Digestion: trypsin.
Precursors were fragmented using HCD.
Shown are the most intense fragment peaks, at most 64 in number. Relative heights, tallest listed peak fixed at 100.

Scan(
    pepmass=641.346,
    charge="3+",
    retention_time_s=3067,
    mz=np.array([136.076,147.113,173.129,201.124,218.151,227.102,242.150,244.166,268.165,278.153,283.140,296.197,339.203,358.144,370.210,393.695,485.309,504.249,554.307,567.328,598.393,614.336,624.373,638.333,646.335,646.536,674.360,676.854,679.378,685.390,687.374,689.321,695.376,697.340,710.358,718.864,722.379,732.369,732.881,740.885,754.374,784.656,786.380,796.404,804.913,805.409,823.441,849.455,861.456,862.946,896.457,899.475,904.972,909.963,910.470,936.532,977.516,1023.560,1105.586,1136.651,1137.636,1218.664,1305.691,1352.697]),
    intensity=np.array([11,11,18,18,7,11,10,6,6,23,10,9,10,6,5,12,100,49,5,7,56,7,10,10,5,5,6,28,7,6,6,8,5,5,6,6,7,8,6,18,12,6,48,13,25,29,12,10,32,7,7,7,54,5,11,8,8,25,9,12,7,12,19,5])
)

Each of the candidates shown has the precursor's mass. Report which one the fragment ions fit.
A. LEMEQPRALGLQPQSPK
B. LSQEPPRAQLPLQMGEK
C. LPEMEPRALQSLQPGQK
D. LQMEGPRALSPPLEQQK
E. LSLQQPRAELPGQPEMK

E, peptide LSLQQPRAELPGQPEMK. Matched b and y ions by option: 4 for A, 4 for B, 2 for C, 3 for D and 15 for E.

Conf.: 99%
Identified fragments: y1 = 147.113, y2 = 278.153, y4 = 504.249, y7 = 786.380, y7 2+ = 393.695, y8 = 899.475, y12 = 1352.697, y12 2+ = 676.854, y13 2+ = 740.885, y14 2+ = 804.913, y15 2+ = 861.456, y16 2+ = 904.972, b2 = 201.124, b9 = 1023.560, b10 = 1136.651, y13-NH3 2+ = 732.369, y14-NH3 2+ = 796.404, y16-NH3 2+ = 896.457, b3-H2O = 296.197, a2 = 173.129, int. PE = 227.102, int. LQ = 242.150, int. LPG = 268.165, int. PGQ = 283.140, int. PEM = 358.144, int. LQQ = 370.210, int. PRAEL = 567.328, y14 2+ 13C = 805.409